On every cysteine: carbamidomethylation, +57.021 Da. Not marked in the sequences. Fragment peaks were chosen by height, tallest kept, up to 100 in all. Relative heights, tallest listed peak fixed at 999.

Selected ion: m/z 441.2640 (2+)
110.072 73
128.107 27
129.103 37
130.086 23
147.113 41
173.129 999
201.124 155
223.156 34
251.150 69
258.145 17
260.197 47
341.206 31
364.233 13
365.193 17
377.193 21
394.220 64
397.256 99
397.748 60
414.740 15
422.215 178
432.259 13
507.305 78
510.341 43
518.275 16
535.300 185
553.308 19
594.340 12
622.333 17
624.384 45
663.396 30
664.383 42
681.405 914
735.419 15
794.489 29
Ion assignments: 110.072 Imm-H | 129.103 y1-H2O | 130.086 y1-NH3 | 147.113 y1 | 173.129 a2 | 201.124 b2 | 223.156 internal LH-CO | 251.150 internal LH | 258.145 b3 | 260.197 y2 | 341.206 y6(2+) | 364.233 internal LHL | 365.193 internal NLH | 397.256 y3 | 397.748 y7(2+) | 422.215 internal GNLH | 432.259 precursor-H2O(2+) | 510.341 y4 | 594.340 a6 | 622.333 b6 | 624.384 y5 | 664.383 y6-NH3 | 681.405 y6 | 735.419 b7 | 794.489 y7
Matches:
- SLGNLHLK (prob. 0.99)
Chemical formula: C39H68N12O11; Intensity explained: 87%; Species: Homo sapiens; Neutral mass: 880.513 Da

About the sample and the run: The specimen is from Homo sapiens. The fragments were produced by HCD.